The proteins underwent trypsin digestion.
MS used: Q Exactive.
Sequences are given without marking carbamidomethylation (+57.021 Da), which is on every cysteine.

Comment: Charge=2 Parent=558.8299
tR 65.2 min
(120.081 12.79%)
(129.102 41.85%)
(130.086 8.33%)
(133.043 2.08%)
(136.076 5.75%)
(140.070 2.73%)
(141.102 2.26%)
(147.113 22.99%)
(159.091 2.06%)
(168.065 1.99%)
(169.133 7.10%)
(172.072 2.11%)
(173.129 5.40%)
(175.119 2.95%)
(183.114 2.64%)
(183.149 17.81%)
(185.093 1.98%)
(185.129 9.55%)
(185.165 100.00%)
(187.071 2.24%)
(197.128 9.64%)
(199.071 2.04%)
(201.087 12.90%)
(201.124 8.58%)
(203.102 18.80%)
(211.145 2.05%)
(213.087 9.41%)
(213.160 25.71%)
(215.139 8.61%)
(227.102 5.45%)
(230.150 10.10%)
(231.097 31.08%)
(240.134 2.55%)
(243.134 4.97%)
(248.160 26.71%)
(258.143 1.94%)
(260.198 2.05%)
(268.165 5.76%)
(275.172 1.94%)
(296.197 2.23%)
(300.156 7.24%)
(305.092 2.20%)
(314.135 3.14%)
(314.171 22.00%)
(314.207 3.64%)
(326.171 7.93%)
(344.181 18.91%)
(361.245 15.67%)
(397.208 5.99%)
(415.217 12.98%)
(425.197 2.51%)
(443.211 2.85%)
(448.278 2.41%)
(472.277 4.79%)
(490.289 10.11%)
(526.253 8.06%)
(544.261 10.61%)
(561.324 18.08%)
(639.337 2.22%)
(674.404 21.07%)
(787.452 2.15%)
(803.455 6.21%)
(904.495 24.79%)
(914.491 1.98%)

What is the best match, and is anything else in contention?
LVTELAELTK
Match confidence: almost certain, 99%

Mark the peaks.
147.113 [y_1+]; 248.160 [y_2+]; 361.245 [y_3+]; 490.289 [y_4+]; 561.324 [y_5+]; 674.404 [y_6+]; 803.455 [y_7+]; 904.495 [y_8+]; 213.160 [b_2+]; 314.207 [b_3+]; 129.102 [y_1-H2O+]; 130.086 [y_1-NH3+]; 230.150 [y_2-H2O+]; 472.277 [y_4-H2O+]; 296.197 [b_3-H2O+]; 185.165 [a_2+]; 173.129 [int(VT-CO)]; 183.114 [int(VT-H2O)]; 185.129 [int(LA)]; 197.128 [int(LT-H2O)]; 201.087 [int(AE)]; 201.124 [int(VT)]; 203.102 [int(TE-CO)]; 213.087 [int(TE-H2O)]; 215.139 [int(LT)]; 231.097 [int(TE)]; 243.134 [int(EL)]; 314.171 [int(ELA)]; 326.171 [int(TEL-H2O)]; 344.181 [int(TEL)]; 415.217 [int(TELA)]; 443.211 [int(ELAE)]

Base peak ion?
The peak at m/z 185.165 is a_2+: the first 2 residues (LV), charge 1+, minus CO.

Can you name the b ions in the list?
b2 and b3.

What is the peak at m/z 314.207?
That peak, m/z 314.207, is b_3+: the first 3 residues (LVT), charge 1+.

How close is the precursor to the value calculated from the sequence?
The computed m/z is 558.8292; the error is therefore +1.3 ppm.